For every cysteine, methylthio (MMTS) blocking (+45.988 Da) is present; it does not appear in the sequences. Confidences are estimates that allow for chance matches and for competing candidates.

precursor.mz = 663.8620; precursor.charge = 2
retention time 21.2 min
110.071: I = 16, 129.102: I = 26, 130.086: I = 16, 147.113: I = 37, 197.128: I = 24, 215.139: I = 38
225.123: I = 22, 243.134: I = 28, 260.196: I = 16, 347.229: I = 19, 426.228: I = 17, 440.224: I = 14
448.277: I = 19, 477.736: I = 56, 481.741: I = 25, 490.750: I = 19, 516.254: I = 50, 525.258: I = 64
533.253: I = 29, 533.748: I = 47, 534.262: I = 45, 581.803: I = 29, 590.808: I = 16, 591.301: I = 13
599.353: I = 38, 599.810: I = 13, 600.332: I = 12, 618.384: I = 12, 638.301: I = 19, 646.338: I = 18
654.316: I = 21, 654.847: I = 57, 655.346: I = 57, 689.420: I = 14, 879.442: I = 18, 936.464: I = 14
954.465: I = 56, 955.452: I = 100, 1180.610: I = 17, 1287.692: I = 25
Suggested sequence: REQSHAGLTSLK (99%)
PTMs: none | Formula: C55H95N19O19 | Theoretical neutral mass: 1325.7052 Da | Share of listed intensity explained: 52% | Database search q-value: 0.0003 | From protein: 2-oxo-4-hydroxy-4-carboxy-5-ureidoimidazoline decarboxylase (Urad, M0RCU5) | Residues: 86-97 | Protein's organism: Rattus norvegicus | Residues the ladder does not order: R1-H5, G7-L8
Peaks accounted for:
- 110.071: H immonium
- 129.102: y1-H2O
- 130.086: y1-NH3
- 147.113: y1
- 197.128: internal-LT-H2O
- 215.139: internal-LT
- 260.196: y2
- 347.229: y3
- 440.224: b8++
- 448.277: y4
- 481.741: b9-H2O++
- 490.750: b9++
- 525.258: b10-H2O++
- 534.262: b10++
- 581.803: b11-H2O++
- 590.808: b11++
- 618.384: y6
- 638.301: b5
- 654.847: p-H2O++
- 655.346: p-NH3++
- 689.420: y7
- 879.442: b8
- 1180.610: b11

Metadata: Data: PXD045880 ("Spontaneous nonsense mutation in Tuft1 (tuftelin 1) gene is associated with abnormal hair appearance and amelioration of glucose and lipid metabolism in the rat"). Taxonomy: Rattus norvegicus. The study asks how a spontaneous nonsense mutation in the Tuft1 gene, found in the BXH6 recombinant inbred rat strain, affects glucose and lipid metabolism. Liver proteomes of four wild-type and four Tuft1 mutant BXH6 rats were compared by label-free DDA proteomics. The sample: strain: BXH6 recombinant inbred; material: liver; genotype: wild type. Proteolysis: trypsin. Fragment spectra were generated by HCD and measured on Orbitrap Exploris 480.